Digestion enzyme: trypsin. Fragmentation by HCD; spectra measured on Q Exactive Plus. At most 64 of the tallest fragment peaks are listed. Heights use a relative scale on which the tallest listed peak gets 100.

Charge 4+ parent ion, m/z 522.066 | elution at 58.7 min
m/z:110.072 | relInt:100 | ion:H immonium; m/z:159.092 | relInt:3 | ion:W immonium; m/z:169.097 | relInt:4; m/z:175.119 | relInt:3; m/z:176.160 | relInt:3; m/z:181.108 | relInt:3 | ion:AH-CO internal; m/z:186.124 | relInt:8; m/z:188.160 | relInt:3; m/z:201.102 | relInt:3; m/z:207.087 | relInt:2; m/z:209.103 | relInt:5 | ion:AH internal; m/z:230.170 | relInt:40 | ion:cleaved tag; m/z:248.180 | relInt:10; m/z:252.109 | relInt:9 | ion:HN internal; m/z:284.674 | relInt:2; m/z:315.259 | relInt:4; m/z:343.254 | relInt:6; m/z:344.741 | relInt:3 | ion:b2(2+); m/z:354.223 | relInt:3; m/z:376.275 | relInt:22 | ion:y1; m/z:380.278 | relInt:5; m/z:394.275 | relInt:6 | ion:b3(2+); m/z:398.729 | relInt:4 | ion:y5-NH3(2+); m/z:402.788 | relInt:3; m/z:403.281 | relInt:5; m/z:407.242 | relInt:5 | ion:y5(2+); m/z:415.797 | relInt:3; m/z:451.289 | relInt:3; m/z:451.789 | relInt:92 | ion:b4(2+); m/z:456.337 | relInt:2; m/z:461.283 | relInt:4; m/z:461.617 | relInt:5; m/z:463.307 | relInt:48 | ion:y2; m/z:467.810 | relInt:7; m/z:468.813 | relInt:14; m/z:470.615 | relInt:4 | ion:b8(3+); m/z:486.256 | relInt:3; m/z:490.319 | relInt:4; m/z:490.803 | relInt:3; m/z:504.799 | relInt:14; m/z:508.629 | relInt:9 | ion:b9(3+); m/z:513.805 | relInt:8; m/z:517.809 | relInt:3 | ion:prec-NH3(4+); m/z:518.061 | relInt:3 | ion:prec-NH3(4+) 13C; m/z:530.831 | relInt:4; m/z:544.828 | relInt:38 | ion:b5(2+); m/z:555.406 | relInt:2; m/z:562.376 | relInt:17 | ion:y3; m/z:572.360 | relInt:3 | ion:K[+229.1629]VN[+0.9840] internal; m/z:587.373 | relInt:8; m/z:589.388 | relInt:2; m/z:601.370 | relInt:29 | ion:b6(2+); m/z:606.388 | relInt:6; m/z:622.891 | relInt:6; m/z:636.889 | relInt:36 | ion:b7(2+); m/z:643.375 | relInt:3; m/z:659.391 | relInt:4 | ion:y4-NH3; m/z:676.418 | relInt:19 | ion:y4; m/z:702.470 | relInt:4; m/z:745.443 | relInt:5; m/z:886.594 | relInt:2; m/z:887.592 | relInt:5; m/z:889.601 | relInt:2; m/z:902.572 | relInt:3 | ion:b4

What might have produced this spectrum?
[+229.1629]-TK[+229.1629]VN[+0.9840]WLAHNVSK[+229.1629], firm, 99%

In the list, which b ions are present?
b2, b3, b4, b5, b6, b7, b8 and b9.